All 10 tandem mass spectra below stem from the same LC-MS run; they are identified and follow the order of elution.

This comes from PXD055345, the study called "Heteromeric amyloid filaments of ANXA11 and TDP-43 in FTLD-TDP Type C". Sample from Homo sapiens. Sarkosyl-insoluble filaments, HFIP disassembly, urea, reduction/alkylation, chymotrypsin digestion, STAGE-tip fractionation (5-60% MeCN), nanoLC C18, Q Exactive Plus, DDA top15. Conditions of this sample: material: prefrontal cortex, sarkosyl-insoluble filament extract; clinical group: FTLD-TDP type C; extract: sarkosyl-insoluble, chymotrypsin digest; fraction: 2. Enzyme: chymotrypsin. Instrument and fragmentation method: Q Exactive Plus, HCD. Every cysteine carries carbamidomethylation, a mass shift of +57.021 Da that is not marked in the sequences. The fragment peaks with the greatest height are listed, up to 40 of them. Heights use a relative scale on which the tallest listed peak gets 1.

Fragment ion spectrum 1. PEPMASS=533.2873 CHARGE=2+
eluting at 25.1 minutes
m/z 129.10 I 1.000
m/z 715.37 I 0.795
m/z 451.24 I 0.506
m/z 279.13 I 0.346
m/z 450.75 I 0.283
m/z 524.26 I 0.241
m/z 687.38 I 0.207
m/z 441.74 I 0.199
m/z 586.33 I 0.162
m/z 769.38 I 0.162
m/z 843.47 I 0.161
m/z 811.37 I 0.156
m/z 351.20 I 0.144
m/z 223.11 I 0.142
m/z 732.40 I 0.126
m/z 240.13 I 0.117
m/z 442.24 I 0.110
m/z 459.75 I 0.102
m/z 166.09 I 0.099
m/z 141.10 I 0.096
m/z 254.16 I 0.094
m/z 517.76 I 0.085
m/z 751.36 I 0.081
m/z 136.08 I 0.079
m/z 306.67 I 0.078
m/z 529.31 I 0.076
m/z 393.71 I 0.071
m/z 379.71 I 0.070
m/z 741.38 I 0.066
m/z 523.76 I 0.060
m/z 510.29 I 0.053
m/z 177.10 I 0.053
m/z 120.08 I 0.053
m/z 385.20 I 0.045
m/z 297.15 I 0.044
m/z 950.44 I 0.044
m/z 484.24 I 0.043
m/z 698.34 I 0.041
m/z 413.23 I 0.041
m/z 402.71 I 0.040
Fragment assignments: y1 +F 166.09 | y2 +G 223.11 | y3 +K 351.20 | b5 529.31 | b6 +G 586.33 | b7 +E 715.37 | b8 +K 843.47 | b9^2 +G 450.75 | b7-NH3 698.34 | b8-H2O^2 413.23 | b9-H2O^2 441.74 | b9-NH3^2 442.24 | a7 687.38 | immonium F 120.08
Sequences that fit:
1. RALSTGEKGF	0.99

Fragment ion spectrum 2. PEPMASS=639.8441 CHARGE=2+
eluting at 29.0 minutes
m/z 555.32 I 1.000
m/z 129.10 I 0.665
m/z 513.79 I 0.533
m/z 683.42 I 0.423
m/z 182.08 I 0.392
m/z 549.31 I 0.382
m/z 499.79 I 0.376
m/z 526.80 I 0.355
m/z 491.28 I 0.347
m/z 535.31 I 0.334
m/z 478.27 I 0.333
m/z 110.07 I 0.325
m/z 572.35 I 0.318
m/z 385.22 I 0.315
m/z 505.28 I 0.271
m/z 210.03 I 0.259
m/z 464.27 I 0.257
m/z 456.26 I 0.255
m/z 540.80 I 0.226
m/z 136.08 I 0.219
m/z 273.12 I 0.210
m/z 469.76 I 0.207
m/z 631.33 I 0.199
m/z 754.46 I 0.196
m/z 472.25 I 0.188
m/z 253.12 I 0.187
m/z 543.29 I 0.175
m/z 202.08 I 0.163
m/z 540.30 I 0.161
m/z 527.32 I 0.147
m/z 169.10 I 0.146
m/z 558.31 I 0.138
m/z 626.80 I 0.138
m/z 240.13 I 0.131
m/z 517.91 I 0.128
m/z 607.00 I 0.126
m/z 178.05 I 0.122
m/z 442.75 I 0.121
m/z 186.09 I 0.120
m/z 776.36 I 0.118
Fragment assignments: y1 +Y 182.08 | y2 +A 253.12 | b3 +RLD 385.22 | b4 +A 456.26 | b5 +V 555.32 | b6 +K 683.42 | b8^2 +SN 442.75 | b9^2 +A 478.27 | b10^2 +A 513.79 | b11^2 +A 549.31 | b9-NH3^2 469.76 | b10-NH3^2 505.28 | b11-H2O^2 540.30 | b11-NH3^2 540.80 | precursor-NH3^2 631.33 | int NA 186.09 | int SN 202.08 | int SNA 273.12 | immonium Y 136.08
Sequences that fit:
1. RLDAVKSNAAAY	0.99

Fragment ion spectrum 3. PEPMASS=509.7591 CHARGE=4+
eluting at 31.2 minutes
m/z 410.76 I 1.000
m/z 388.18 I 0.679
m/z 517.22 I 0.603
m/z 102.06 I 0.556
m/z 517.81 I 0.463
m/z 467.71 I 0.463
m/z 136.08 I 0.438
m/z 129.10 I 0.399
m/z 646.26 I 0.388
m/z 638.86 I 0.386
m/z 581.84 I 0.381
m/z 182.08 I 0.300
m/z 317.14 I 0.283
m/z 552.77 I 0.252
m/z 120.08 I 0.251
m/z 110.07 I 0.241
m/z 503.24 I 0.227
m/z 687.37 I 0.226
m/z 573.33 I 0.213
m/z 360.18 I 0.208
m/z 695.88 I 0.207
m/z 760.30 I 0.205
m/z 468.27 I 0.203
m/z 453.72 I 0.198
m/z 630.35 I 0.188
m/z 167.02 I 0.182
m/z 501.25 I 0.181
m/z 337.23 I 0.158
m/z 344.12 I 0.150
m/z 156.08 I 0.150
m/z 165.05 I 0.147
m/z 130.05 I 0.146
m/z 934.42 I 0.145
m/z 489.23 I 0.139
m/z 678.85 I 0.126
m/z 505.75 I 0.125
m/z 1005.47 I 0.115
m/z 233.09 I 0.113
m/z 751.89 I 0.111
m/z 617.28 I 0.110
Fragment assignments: y6^2 410.76 | y7^2 +D 468.27 | y8^2 +V 517.81 | y9^2 +Q 581.84 | y10^2 +N 638.86 | y11^2 +N 695.88 | b2 +RC 317.14 | b3 +A 388.18 | b4 +E 517.22 | b5 +E 646.26 | b6 +N 760.30 | y9-NH3^2 573.33 | y10-NH3^2 630.35 | y11-NH3^2 687.37 | y12-NH3^2 751.89 | a3 360.18 | a4 489.23 | immonium E 102.06 | immonium F 120.08
Sequences that fit:
1. RCAEENNQVDKRITRF	0.99

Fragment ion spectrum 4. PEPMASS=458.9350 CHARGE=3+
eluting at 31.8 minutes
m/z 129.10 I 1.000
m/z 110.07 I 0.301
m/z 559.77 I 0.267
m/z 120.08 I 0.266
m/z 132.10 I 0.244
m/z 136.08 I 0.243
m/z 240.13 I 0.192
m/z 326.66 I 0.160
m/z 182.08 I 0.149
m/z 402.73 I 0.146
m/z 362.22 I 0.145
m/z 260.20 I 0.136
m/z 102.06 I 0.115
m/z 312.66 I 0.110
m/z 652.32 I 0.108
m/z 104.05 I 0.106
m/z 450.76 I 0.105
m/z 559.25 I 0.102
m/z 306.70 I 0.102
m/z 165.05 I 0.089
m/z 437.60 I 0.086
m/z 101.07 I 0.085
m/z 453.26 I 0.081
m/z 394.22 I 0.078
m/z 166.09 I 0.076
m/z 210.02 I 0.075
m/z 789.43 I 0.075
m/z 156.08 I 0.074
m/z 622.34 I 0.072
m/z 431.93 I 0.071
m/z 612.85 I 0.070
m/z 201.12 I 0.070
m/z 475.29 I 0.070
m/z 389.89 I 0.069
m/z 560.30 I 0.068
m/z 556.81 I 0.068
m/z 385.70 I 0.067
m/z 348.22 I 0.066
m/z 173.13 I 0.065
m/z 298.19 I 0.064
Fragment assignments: y1 +L 132.10 | y2 +K 260.20 | y4 +SQ 475.29 | b7^2 394.22 | b8^2 +L 450.76 | b11^2 +SQK 622.34 | b7-NH3^2 385.70 | precursor-CH4SO^3 437.60 | precursor-NH3^3 453.26 | immonium Q 101.07 | immonium M 104.05
Sequences that fit:
1. KARGNIM(ox)LSQKL	0.90

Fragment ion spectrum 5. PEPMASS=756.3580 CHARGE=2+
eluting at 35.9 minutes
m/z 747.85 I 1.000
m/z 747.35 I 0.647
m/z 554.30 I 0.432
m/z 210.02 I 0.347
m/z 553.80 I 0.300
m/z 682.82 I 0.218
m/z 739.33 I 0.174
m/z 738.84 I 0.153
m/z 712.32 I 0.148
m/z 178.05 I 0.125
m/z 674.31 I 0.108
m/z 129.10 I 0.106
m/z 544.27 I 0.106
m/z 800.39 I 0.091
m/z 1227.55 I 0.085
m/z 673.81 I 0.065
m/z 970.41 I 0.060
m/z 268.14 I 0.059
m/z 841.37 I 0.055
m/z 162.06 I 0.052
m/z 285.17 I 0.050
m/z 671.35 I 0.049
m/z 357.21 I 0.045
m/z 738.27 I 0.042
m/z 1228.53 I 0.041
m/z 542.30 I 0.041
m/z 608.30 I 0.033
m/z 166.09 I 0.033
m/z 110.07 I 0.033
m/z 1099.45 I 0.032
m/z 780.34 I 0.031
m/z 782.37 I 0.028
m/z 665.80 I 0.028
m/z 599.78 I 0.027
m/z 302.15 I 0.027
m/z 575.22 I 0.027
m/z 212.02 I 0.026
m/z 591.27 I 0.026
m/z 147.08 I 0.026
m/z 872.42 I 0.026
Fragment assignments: y1 +F 166.09 | y5 712.32 | y6 +E 841.37 | y7 +E 970.41 | y8 +E 1099.45 | y9 +K 1227.55 | b2 +QR 285.17 | b4 +KE 542.30 | b5 +E 671.35 | b6 +E 800.39 | b8^2 +MR 544.27 | b9^2 +Q 608.30 | b10^2 +M 673.81 | b2-NH3 268.14 | b6-H2O 782.37 | b9-NH3^2 599.78 | precursor-H2O^2 747.35 | precursor-NH3^2 747.85
Sequences that fit:
1. QRKEEEMRQMF	0.99

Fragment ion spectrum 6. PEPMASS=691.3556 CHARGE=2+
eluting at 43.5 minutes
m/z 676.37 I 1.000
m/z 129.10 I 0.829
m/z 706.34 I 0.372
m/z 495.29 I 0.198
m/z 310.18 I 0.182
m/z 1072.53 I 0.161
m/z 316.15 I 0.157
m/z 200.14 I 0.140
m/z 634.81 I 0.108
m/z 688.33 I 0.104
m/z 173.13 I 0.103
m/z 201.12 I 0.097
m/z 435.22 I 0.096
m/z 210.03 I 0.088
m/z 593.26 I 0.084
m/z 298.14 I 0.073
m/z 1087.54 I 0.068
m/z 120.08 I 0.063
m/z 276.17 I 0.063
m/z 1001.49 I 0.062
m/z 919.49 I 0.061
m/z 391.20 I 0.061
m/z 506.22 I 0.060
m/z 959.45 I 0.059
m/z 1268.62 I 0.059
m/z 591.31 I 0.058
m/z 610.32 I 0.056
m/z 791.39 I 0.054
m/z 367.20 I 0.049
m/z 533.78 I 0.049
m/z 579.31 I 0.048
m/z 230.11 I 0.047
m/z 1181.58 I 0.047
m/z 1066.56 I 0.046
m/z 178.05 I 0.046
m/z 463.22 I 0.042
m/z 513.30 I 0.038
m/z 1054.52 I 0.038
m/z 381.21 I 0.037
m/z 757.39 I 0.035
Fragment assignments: y2 +KY 310.18 | y3 +A 381.21 | y5 +PT 579.31 | y6 +P 676.37 | y7 +D 791.39 | y8 +K 919.49 | y9 +F 1066.56 | y9^2 533.78 | y10 +D 1181.58 | y11 +S 1268.62 | y11^2 634.81 | b2 +IS 201.12 | b3 +D 316.15 | b4 +F 463.22 | b6 +KD 706.34 | b9 +PPT 1001.49 | b10 +A 1072.53 | b3-H2O 298.14 | b6-H2O 688.33 | b10-H2O 1054.52 | a2 173.13 | a4 435.22 | int AK 200.14 | int FK 276.17 | int PPTA 367.20 | int DFK 391.20 | int PPTAK 495.29 | int DFKD 506.22 | immonium F 120.08
Sequences that fit:
1. ISDFKDPPTAKY	0.99

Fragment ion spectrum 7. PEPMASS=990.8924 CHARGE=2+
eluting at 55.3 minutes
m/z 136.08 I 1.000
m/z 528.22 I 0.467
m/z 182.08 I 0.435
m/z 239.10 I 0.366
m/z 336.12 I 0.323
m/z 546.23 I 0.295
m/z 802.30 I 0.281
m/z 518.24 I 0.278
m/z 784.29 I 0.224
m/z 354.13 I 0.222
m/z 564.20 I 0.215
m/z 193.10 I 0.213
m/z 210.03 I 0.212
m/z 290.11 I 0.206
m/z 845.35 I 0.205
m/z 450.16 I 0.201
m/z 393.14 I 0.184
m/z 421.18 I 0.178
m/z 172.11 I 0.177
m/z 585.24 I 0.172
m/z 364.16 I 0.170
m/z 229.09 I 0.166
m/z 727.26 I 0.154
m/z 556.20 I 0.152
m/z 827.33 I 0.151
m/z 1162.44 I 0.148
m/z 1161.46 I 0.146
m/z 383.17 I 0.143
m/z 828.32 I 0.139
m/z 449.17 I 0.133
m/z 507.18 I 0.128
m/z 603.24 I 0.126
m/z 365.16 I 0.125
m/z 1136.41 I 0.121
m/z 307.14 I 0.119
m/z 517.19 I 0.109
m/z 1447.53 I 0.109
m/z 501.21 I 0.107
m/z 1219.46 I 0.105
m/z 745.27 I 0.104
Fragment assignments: y1 +Y 182.08 | y2 +G 239.10 | y3 +D 354.13 | y4 +Y 517.19 | y8 745.27 | y9 +G 802.30 | y13 1136.41 | b4 229.09 | b6 +PG 383.17 | b7 +Y 546.23 | b8 +G 603.24 | b10 +NQ 845.35 | y3-H2O 336.12 | y5-H2O 556.20 | y8-H2O 727.26 | y9-H2O 784.29 | b6-H2O 365.16 | b7-H2O 528.22 | b8-H2O 585.24 | b10-H2O 827.33 | b10-NH3 828.32 | b14-H2O 1161.46 | b14-NH3 1162.44 | b15-NH3 1219.46 | a7 518.24 | int GGYD 393.14 | immonium Y 136.08
Sequences that fit:
1. GGGGPGYGNQGGGYGGGGGYDGY	0.99

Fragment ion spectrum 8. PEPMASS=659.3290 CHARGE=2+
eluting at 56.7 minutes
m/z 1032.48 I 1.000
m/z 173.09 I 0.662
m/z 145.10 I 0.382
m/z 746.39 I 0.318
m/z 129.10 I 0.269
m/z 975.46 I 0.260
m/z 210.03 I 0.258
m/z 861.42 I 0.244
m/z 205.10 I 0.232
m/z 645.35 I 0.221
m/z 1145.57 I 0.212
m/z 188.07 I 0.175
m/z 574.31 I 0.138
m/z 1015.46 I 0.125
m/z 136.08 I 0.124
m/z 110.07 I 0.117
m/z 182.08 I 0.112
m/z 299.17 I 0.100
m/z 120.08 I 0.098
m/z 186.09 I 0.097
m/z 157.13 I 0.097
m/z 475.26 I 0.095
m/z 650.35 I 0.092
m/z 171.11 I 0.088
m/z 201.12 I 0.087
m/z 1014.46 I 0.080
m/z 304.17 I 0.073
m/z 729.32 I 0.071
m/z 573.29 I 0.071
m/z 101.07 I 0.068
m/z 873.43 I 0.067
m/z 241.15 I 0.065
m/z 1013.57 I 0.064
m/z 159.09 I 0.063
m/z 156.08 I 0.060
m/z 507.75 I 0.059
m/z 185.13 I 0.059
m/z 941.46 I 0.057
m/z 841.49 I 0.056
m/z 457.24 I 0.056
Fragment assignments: y1 +W 205.10 | y2 +V 304.17 | y4 +NR 574.31 | y5 +A 645.35 | y6 +T 746.39 | y7 +D 861.42 | y8 +N 975.46 | y9 +G 1032.48 | y10 +I 1145.57 | y10^2 573.29 | b2 +TA 173.09 | b5 +IGN 457.24 | y9-NH3 1015.46 | a2 145.10 | int AI-CO 157.13 | int IG 171.11 | int AI 185.13 | int AN 186.09 | immonium W 159.09
Sequences that fit:
1. TAIGNDTANRVW	0.99

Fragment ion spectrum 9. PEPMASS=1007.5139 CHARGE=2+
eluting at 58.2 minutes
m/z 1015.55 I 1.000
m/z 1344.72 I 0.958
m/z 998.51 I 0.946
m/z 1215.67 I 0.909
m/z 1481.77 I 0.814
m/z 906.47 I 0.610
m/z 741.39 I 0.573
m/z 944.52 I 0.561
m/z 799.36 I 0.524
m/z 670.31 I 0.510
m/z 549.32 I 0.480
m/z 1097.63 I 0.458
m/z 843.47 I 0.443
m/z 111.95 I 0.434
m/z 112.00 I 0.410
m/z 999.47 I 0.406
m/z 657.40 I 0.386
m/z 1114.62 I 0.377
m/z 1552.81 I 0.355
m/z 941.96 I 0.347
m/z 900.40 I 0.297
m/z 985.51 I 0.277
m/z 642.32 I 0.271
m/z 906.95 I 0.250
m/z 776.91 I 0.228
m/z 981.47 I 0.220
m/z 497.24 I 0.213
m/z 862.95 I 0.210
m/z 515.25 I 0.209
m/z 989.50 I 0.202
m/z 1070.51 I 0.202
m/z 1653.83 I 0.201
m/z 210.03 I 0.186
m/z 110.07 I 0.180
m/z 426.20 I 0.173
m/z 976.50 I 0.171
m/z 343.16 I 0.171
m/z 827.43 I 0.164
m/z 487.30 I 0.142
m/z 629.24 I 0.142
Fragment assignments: y4 487.30 | y6 +GL 657.40 | y8 +GE 843.47 | y9 +T 944.52 | y10 +A 1015.55 | y11 +V 1114.62 | y12 +T 1215.67 | y13 +E 1344.72 | y14 +H 1481.77 | y14^2 741.39 | y15 +A 1552.81 | y15^2 776.91 | y16^2 +T 827.43 | y17^2 +A 862.95 | y18^2 +S 906.47 | b7 670.31 | b8 +E 799.36 | b9 +T 900.40 | b10 +V 999.47 | b11 +A 1070.51 | b19^2 941.96 | b4-H2O 343.16 | b6-H2O 515.25 | b10-H2O 981.47 | a7 642.32 | precursor-H2O^2 998.51 | immonium H 110.07
Sequences that fit:
1. TTSATAHETVATGEGLRQAL	0.99

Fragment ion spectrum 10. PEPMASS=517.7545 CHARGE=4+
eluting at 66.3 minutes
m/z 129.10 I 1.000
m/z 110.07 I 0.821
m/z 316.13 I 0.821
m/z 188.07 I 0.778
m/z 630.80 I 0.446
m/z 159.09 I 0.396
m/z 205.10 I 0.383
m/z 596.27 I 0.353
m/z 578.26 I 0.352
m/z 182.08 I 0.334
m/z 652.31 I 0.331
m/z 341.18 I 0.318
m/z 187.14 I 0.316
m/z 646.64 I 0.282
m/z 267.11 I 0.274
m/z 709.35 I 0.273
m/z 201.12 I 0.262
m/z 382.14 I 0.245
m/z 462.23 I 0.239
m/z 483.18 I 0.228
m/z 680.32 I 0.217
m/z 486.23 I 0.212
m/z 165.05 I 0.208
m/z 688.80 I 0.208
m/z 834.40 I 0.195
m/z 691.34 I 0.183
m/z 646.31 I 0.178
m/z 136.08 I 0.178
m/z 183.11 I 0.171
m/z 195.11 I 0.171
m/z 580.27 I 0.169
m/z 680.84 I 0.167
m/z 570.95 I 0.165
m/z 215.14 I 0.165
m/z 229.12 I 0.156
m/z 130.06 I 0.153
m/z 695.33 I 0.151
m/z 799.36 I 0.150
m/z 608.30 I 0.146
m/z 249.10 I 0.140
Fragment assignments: y1 +W 205.10 | y3 +KE 462.23 | y7 834.40 | y8^2 +H 486.23 | y10^2 +TS 580.27 | y11^2 +T 630.80 | y15^3 570.95 | y17^3 +DE 652.31 | b2 +LD 229.12 | b5 +EHT 596.27 | b6 +L 709.35 | y2-H2O 316.13 | b5-H2O 578.26 | b6-H2O 691.34 | a2 201.12 | int TL-CO 187.14 | int TL 215.14 | int EH-H2O 249.10 | int EH 267.11 | int DEH 382.14 | int DEHT 483.18 | immonium H 110.07 | immonium W 159.09
Sequences that fit:
1. LDEHTLVTTSHDASVKEW	0.99